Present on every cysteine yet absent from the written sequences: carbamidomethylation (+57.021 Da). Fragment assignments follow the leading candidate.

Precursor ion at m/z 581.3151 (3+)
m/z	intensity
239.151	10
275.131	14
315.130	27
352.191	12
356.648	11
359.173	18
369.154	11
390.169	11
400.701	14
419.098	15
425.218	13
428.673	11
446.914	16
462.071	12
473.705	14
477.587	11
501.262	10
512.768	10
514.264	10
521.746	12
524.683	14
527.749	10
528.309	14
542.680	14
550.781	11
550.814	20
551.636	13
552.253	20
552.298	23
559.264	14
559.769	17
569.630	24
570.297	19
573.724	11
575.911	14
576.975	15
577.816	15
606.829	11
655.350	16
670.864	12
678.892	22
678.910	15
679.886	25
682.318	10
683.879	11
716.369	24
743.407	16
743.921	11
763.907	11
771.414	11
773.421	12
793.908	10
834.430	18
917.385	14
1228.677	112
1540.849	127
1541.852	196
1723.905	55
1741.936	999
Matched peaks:
* 716.369 = y6
* 550.814 = y10(2+)
* 1228.677 = y11
* 678.892 = y12(2+)
* 1541.852 = y14
* 514.264 = b5
* 400.701 = b8(2+)
* 577.816 = b11(2+)
* 1741.936 = p
Ranking:
#1 AEGQKQSAILQAEGRR (prob. 90%)
PTMs: none; Explained intensity: 62%; Bond coverage: 7 of 15; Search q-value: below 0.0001; From protein: Protein QmcA (CCNA_03485, A0A0H3CDE5); Residues: 201-216; Taxon: Caulobacter vibrioides

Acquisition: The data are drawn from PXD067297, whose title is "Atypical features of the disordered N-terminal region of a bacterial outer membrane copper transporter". Sample source (organism): Caulobacter vibrioides NA1000. Sample conditions: strain: NA1000; medium: PYE. The digest was prepared with trypsin. Instrument = timsTOF Pro.